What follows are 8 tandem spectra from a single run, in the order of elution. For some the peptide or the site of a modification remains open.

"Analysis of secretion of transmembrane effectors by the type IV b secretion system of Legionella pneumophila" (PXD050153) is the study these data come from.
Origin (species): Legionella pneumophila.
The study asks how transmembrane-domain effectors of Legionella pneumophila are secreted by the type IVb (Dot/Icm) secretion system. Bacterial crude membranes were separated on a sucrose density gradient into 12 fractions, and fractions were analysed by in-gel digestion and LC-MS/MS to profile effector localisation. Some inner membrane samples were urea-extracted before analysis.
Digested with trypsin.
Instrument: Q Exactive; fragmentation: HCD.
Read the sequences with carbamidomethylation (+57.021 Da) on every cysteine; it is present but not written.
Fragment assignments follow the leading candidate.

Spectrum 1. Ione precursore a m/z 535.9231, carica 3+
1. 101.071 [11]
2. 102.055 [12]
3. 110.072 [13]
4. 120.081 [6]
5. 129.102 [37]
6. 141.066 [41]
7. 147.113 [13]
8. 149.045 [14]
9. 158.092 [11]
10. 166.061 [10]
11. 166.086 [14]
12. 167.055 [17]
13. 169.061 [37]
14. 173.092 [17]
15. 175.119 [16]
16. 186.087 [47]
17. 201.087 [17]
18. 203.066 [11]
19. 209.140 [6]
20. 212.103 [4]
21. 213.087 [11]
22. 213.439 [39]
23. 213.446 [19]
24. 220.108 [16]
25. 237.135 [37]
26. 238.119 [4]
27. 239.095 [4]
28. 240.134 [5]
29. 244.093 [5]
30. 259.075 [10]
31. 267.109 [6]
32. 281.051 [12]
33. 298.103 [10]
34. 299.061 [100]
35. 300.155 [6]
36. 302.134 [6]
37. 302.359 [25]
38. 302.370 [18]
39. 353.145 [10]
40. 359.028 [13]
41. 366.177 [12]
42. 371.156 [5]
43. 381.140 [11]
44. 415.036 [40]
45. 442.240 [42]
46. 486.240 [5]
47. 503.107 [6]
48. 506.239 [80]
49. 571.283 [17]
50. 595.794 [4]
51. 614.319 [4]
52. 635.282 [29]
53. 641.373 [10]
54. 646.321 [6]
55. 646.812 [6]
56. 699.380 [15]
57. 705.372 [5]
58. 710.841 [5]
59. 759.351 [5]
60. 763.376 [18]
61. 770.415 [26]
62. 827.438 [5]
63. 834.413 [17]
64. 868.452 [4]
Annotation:
* 506.239 = y4
* 186.087 = b2
* 442.240 = y4-CH4SO
* 169.061 = b2-NH3
* 635.282 = y5
* 763.376 = y6
* 571.283 = y5-CH4SO
* 175.119 = y1
* 699.380 = y6-CH4SO
* 102.055 = imm(E)
* 158.092 = a2
* 101.071 = imm(Q)
* 298.103 = b3-NH3
* 302.134 = Q(deam)TA internal
* 300.155 = AEV internal
* 646.321 = y11++
* 710.841 = y12++
* 486.240 = b9++
* 759.351 = y13-NH3++
* 827.438 = y7-CH4SO
* 614.319 = y11-CH4SO++
* 595.794 = y10++
Candidate peptides:
* ANQ(deam)TAEVQKEPSM(ox)R (0.95)

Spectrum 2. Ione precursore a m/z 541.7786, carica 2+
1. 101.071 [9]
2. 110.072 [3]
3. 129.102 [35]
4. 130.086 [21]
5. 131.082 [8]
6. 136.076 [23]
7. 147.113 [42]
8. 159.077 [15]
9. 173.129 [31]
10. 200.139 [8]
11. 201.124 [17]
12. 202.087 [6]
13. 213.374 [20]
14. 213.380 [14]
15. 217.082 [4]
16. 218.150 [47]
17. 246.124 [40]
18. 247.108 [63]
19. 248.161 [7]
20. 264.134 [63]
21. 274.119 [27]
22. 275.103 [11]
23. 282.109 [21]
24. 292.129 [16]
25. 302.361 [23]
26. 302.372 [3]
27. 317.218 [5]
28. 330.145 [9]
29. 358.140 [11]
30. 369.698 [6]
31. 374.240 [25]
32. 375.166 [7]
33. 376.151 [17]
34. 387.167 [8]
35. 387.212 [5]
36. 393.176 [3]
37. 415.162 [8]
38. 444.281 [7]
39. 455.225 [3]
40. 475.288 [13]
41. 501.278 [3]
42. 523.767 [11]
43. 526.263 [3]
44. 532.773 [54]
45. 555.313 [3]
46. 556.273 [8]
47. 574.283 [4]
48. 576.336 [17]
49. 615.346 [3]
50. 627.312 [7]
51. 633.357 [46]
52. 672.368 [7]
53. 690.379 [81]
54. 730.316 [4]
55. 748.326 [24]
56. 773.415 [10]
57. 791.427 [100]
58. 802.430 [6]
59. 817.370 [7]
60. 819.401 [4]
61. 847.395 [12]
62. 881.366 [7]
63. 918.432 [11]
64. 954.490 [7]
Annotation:
* 791.427 = y9
* 690.379 = y8
* 264.134 = a2
* 532.773 = precursor-H2O++
* 218.150 = y2
* 633.357 = y7
* 147.113 = y1
* 129.102 = y1-H2O
* 274.119 = b2-H2O
* 374.240 = y4
* 748.326 = b8-H2O
* 136.076 = imm(Y)
* 130.086 = y1-NH3
* 376.151 = b3-NH3
* 576.336 = y6
* 201.124 = y2-NH3
* 292.129 = b2
* 159.077 = TG internal
* 475.288 = y5
* 847.395 = b9-H2O
* 275.103 = b2-NH3
* 918.432 = b10-H2O
* 773.415 = y9-H2O
* 101.071 = a1
* 200.139 = y2-H2O
* 131.082 = TG-CO internal
* 672.368 = y8-H2O
* 375.166 = b3-H2O
* 954.490 = y10
* 387.212 = y9-H2O++
* 317.218 = y3
* 615.346 = y7-H2O
* 393.176 = b3
Candidate peptides:
* QYTGGTTGVAK (0.99)

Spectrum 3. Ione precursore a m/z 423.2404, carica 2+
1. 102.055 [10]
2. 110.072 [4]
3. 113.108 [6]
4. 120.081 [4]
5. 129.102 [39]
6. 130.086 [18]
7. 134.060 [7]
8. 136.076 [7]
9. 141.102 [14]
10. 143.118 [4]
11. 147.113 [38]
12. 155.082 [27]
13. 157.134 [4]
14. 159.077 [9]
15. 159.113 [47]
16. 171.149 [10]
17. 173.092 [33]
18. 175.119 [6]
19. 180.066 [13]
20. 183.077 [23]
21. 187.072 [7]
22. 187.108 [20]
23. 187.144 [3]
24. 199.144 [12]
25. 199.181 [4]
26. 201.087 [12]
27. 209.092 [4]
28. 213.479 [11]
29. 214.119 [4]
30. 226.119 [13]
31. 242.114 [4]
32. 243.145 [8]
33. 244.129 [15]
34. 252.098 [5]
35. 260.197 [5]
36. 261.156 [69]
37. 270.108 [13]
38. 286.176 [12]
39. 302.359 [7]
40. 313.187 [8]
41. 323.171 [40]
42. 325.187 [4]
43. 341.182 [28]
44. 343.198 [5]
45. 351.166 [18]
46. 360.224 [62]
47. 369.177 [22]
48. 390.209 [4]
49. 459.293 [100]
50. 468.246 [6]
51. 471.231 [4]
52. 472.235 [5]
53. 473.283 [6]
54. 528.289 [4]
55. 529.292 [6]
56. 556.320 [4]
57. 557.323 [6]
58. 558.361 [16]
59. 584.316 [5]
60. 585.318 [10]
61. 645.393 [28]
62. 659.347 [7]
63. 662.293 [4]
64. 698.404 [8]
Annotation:
* 459.293 = y4
* 261.156 = y2
* 360.224 = y3
* 159.113 = SV-CO internal
* 129.102 = y1-H2O
* 147.113 = y1
* 173.092 = a2
* 645.393 = y6
* 183.077 = b2-H2O
* 369.177 = b4-H2O
* 187.108 = SV internal
* 130.086 = y1-NH3
* 558.361 = y5
* 244.129 = y2-NH3
* 270.108 = b3-H2O
* 286.176 = SVV internal
* 201.087 = b2
* 199.144 = VV internal
* 102.055 = a1
* 171.149 = VV-CO internal
* 159.077 = AS internal
* 313.187 = VVN internal
* 243.145 = y2-H2O
* 468.246 = b5-H2O
* 343.198 = y3-NH3
* 214.119 = VN internal
Candidate peptides:
* EASVVVNK (0.99)

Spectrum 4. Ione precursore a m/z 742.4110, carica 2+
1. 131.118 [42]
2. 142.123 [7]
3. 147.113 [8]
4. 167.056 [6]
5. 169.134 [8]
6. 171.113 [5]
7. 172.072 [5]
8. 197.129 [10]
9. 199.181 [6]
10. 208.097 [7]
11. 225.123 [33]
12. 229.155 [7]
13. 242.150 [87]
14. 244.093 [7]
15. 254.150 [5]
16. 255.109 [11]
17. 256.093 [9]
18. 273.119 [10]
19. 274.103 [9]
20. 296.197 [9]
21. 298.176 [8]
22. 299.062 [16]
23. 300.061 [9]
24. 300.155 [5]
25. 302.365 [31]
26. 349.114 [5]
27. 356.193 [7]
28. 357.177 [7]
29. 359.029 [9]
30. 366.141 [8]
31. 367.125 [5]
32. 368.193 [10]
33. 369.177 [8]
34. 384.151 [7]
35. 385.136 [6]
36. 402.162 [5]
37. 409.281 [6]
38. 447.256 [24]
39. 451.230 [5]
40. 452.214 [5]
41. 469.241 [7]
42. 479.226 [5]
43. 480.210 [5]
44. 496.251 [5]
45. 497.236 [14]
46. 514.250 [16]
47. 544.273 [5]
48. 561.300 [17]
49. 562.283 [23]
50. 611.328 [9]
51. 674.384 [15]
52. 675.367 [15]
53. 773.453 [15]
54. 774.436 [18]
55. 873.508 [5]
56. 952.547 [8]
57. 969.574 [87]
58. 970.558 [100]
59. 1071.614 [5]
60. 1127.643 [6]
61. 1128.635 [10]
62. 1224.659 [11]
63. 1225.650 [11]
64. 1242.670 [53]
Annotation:
* 970.558 = y9
* 242.150 = b2
* 1242.670 = y12
* 225.123 = b2-NH3
* 447.256 = y4
* 562.283 = y5
* 774.436 = y7
* 675.367 = y6
* 497.236 = b5-NH3
* 1225.650 = y12-NH3
* 1224.659 = y12-H2O
* 255.109 = NGT-H2O internal
* 197.129 = PV internal
* 273.119 = NGT internal
* 1128.635 = y11
* 296.197 = PVV internal
* 952.547 = y9-H2O
* 298.176 = TPV internal
* 147.113 = y1
* 169.134 = PV-CO internal
* 356.193 = b3
* 229.155 = y2-NH3
* 409.281 = PVVI internal
* 496.251 = b5-H2O
* 172.072 = NG internal
* 873.508 = y8
* 1071.614 = y10
* 544.273 = y5-H2O
Candidate peptides:
* LQNGTPVVIN(deam)NSVK (0.45)
* LQN(deam)GTPVVINNSVK (0.20)
* anything else (0.35)

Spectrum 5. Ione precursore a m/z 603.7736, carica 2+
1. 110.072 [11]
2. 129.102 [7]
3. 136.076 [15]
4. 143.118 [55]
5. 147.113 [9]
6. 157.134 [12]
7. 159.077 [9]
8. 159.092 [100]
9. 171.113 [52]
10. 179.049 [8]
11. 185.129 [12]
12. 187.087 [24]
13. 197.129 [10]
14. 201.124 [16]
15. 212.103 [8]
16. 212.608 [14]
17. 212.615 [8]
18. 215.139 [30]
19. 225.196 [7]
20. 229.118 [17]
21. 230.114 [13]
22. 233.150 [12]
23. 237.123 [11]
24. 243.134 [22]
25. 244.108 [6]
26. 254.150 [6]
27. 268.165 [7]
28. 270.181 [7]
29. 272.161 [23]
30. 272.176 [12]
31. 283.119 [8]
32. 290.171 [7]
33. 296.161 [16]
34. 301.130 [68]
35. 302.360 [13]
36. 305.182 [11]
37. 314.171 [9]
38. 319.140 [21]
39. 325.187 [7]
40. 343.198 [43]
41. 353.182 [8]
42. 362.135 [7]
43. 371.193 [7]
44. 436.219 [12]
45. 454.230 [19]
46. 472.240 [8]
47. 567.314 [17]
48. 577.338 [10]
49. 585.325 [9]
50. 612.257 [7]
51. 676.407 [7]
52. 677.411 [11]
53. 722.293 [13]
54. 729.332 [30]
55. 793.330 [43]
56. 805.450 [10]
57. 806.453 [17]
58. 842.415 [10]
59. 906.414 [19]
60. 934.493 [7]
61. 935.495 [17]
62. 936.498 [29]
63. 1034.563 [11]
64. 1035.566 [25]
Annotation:
* 159.092 = imm(W)
* 301.130 = b3
* 793.330 = y6
* 729.332 = y6-CH4SO
* 319.140 = y2
* 906.414 = y7
* 136.076 = imm(Y)
* 722.293 = y5
* 110.072 = imm(H)
* 842.415 = y7-CH4SO
* 283.119 = b3-H2O
Candidate peptides:
* GGWIAM(ox)QQHY (0.70)
* anything else (0.30)

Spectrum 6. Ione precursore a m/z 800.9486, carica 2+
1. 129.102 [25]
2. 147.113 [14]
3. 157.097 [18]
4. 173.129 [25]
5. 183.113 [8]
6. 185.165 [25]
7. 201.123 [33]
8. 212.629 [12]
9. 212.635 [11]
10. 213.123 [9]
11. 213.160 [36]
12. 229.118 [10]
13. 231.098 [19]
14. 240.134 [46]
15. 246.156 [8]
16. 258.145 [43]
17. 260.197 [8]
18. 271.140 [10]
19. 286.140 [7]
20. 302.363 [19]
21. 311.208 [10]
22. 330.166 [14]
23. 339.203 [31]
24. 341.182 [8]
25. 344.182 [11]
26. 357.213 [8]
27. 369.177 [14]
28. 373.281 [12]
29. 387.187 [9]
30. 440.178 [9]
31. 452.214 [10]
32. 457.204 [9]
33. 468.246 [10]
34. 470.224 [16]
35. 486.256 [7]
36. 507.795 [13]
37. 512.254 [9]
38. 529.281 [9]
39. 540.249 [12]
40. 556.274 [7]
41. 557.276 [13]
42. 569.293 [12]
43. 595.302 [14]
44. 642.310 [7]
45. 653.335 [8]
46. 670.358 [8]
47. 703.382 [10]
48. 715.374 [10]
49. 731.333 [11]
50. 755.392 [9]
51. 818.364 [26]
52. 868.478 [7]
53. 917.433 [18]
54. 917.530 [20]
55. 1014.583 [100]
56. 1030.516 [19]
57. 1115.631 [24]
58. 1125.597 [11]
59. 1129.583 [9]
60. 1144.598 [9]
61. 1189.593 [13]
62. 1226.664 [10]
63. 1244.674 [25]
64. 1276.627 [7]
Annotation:
* 1014.583 = y9
* 240.134 = b3-H2O
* 258.145 = b3
* 201.123 = VT internal
* 339.203 = b4-H2O
* 1244.674 = y11
* 129.102 = a2
* 173.129 = VT-CO internal
* 1115.631 = y10
* 917.530 = y8
* 231.098 = ET internal
* 157.097 = b2
* 330.166 = TVE internal
* 147.113 = y1
* 507.795 = y9++
* 373.281 = y3
* 569.293 = b6-H2O
* 1226.664 = y11-H2O
* 468.246 = b5-H2O
* 229.118 = VE internal
* 357.213 = b4
* 183.113 = VT-H2O internal
* 260.197 = y2
* 486.256 = b5
* 642.310 = PN(deam)NTTI internal
Candidate peptides:
* GVTVETPN(deam)NTTILLK (0.50)
* GVTVETPNN(deam)TTILLK (0.45)

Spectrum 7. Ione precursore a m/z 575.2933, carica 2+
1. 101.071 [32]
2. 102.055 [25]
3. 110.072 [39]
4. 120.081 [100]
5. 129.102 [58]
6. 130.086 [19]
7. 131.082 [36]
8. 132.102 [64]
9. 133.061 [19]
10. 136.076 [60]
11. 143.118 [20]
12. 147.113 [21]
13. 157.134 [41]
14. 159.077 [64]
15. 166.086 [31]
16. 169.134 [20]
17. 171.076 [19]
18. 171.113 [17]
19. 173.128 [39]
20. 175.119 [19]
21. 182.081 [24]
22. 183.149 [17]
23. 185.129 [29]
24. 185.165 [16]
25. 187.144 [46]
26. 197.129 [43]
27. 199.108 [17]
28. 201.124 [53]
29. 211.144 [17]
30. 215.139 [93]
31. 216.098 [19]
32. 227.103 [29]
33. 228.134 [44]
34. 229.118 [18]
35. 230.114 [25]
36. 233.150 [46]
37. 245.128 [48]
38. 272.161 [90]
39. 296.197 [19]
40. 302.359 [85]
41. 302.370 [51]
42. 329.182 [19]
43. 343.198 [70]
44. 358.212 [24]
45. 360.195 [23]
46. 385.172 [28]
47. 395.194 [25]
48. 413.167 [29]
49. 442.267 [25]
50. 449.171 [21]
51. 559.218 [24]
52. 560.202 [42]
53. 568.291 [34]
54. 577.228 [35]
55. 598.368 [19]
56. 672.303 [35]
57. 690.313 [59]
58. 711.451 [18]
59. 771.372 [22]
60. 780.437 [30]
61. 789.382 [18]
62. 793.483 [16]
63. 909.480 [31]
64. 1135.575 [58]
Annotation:
* 215.139 = y2-H2O
* 272.161 = y3-H2O
* 343.198 = y4-H2O
* 132.102 = y1
* 690.313 = b6
* 233.150 = y2
* 228.134 = VAG internal
* 560.202 = b5-NH3
* 672.303 = b6-H2O
* 577.228 = b5
* 101.071 = a1
* 413.167 = b4-NH3
* 442.267 = y5-H2O
* 230.114 = AGT internal
* 559.218 = b5-H2O
* 360.195 = VM(ox)I internal
* 771.372 = b7-H2O
* 449.171 = SDVM(ox) internal
* 216.098 = b2
* 329.182 = VAGT internal
* 789.382 = b7
Candidate peptides:
* QSDVM(ox)IVAGTL (0.99)

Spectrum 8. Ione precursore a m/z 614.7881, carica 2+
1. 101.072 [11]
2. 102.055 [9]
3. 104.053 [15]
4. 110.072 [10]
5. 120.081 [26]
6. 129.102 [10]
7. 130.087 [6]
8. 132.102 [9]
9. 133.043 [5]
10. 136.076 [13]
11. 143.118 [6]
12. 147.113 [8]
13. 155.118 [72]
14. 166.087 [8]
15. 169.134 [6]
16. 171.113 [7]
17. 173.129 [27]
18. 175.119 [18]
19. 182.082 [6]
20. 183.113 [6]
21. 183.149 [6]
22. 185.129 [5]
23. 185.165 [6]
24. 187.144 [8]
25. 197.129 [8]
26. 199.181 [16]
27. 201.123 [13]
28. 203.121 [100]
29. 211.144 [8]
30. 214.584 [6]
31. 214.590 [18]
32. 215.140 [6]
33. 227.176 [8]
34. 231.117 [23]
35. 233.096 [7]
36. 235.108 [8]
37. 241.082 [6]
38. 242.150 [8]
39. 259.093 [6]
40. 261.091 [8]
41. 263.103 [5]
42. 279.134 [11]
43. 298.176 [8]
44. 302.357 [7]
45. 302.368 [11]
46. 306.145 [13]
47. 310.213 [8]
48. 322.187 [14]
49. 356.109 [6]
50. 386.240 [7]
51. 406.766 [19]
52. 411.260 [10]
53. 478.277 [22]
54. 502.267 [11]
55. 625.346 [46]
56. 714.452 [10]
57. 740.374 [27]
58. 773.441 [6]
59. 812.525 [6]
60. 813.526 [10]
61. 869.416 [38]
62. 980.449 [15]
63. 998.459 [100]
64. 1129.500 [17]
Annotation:
* 998.459 = y8
* 203.121 = a2
* 625.346 = y5
* 869.416 = y7
* 740.374 = y6
* 120.081 = imm(F)
* 231.117 = b2
* 478.277 = y4
* 175.119 = y1
* 1129.500 = y9
* 104.053 = imm(M)
* 980.449 = y8-H2O
* 322.187 = y2
* 102.055 = imm(E)
* 235.108 = DF-CO internal
* 261.091 = MQ(deam) internal
* 233.096 = MQ(deam)-CO internal
* 241.082 = Q(deam)E-H2O internal
* 259.093 = Q(deam)E internal
* 263.103 = DF internal
Candidate peptides:
* VMQ(deam)EDFGVFR (0.99)